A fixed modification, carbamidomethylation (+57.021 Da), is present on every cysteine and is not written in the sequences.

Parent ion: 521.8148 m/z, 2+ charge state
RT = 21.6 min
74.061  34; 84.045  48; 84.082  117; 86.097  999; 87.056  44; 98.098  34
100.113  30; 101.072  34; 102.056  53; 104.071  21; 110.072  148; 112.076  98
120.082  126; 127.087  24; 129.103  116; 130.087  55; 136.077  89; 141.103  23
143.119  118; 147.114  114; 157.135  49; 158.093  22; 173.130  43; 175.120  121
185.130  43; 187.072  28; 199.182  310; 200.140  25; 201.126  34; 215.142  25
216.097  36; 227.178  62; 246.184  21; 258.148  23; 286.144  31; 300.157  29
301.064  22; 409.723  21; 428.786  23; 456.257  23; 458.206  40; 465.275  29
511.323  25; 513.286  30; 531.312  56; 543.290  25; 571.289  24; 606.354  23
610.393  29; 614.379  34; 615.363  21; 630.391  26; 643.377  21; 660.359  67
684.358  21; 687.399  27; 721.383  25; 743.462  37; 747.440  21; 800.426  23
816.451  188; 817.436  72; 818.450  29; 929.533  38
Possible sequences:
  LIK(fo)EGDIVK (medium, 80%)
  ILK(fo)EGDLVK (very low, 10%)
Precursor neutral mass: 1041.615 Da
Peaks accounted for, assuming the first: Imm-L/I at 86.097 | a2 at 199.182 | y7 at 816.451 | Imm-K-NH3 at 84.082 | y1-H2O at 129.103 | y1 at 147.114 | y6 at 660.359 | b2 at 227.178 | y5 at 531.312 | y1-NH3 at 130.087 | Imm-E at 102.056 | Imm-E-H2O at 84.045 | y8 at 929.533 | internal K(fo)E at 286.144 | y8++ at 465.275 | internal EG at 187.072 | internal K(fo)E-CO at 258.148 | y2 at 246.184 | b6 at 684.358

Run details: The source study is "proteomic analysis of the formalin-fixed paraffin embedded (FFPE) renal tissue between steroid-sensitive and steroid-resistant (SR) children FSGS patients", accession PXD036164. The sample derives from Homo sapiens. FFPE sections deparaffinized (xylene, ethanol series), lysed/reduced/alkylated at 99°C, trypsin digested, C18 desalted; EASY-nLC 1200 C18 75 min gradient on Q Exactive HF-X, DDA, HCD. Recorded for this sample: material: kidney biopsy, formalin-fixed paraffin-embedded; clinical group: focal segmental glomerulosclerosis (children). The enzyme used for digestion was trypsin. The fragments were produced by HCD.